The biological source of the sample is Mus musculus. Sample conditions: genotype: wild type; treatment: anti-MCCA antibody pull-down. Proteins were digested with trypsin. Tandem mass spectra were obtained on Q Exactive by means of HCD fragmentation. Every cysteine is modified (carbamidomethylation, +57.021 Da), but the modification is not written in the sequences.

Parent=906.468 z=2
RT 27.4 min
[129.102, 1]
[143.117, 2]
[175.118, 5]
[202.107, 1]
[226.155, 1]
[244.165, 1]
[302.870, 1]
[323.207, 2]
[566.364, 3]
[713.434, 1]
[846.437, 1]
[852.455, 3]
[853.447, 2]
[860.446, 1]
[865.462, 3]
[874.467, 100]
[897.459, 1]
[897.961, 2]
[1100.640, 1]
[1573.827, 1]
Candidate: ISVM[Oxidation]GGEQAATVLATVAR with a sodium ion in place of a proton (+21.982 Da) (unlocalised)
Probability: 0.40
Measured neutral mass: 1810.921 Da
Assignments:
[129.102, 1] "?"
[143.117, 2] "?"
[175.118, 5] "y1+"
[202.107, 1] "?"
[226.155, 1] "?"
[244.165, 1] "?"
[302.870, 1] "?"
[323.207, 2] "?"
[566.364, 3] "?"
[713.434, 1] "?"
[846.437, 1] "?"
[852.455, 3] "?"
[853.447, 2] "?"
[860.446, 1] "?"
[865.462, 3] "?"
[874.467, 100] "precursor-CH4SO++"
[897.459, 1] "precursor-H2O++"
[897.961, 2] "precursor-NH3++"
[1100.640, 1] "y11+"
[1573.827, 1] "b17-CH4SO+"